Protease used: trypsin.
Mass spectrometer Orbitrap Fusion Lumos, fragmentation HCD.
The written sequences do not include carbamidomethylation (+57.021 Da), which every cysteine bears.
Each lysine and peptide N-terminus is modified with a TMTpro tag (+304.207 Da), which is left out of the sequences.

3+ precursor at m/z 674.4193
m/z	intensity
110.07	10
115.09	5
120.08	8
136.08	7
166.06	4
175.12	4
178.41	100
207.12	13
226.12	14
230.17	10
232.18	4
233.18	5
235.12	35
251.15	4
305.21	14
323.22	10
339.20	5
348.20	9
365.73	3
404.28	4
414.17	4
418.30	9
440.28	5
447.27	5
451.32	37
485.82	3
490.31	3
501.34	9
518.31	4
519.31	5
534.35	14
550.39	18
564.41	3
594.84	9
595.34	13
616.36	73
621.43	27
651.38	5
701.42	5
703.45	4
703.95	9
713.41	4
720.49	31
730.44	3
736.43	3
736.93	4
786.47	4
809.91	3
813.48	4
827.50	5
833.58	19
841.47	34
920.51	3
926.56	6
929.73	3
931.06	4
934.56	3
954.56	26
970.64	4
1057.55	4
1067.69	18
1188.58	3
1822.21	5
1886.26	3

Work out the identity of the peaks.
{"451.32": "y1 +K", "550.39": "y2 +V", "621.43": "y3 +A", "720.49": "y4 +V", "833.58": "y5 +L", "970.64": "y6 +H", "485.82": "y6^2", "1067.69": "y7 +P", "534.35": "y7^2", "703.45": "y10^2 +PQI", "501.34": "b2 +PV", "616.36": "b3 +D", "713.41": "b4 +P", "841.47": "b5 +Q", "954.56": "b6 +I", "594.84": "b8^2 +PH", "651.38": "b9^2 +L", "736.43": "b11^2 +VA", "813.48": "a5", "926.56": "a6", "207.12": "internal-PH-CO", "226.12": "internal-PQ", "235.12": "internal-PH", "251.15": "internal-HL", "339.20": "internal-PQI", "348.20": "internal-IPH", "447.27": "internal-PHLV", "518.31": "internal-PHLVA", "110.07": "immonium H", "305.21": "tag ion", "595.34": "b8^2+i", "736.93": "b11^2+i"}

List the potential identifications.
PVDPQIPHLVAVK
Estimated confidence: high

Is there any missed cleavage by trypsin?
Zero missed sites.

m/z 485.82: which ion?
The ion at m/z 485.82 is y6^2, corresponding to the last 6 residues (HLVAVK), charge 2+.